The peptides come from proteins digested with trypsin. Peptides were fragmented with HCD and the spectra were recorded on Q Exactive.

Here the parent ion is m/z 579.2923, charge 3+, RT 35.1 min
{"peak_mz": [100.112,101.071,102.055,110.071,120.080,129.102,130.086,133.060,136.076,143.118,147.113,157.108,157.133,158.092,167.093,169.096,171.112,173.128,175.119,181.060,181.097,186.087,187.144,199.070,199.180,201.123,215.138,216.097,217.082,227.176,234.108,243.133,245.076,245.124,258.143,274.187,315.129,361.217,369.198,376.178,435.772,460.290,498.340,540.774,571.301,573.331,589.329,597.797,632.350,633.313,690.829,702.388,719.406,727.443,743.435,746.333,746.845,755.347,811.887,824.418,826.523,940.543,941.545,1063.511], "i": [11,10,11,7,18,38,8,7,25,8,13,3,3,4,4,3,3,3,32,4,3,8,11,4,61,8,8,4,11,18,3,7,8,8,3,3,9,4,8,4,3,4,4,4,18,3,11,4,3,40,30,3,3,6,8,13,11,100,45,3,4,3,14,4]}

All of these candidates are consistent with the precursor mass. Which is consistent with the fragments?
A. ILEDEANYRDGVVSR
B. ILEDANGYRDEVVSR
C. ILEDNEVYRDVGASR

Pick B, ILEDANGYRDEVVSR.

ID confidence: 0.99
Annotation: 102.055 Imm-E | 136.076 Imm-Y | 157.108 y1-H2O | 158.092 y1-NH3 | 175.119 y1 | 186.087 internal AN | 199.180 a2 | 215.138 internal LE-CO | 217.082 internal ED-CO | 227.176 b2 | 243.133 internal LE | 245.076 internal ED | 245.124 y2-NH3 | 361.217 y3 | 460.290 y4 | 540.774 y9 2+ | 589.329 y5 | 597.797 y10 2+ | 633.313 y11 2+ | 690.829 y12 2+ | 746.333 y13-H2O 2+ | 746.845 y13-NH3 2+ | 755.347 y13 2+ | 811.887 y14 2+ | 1063.511 y9-NH3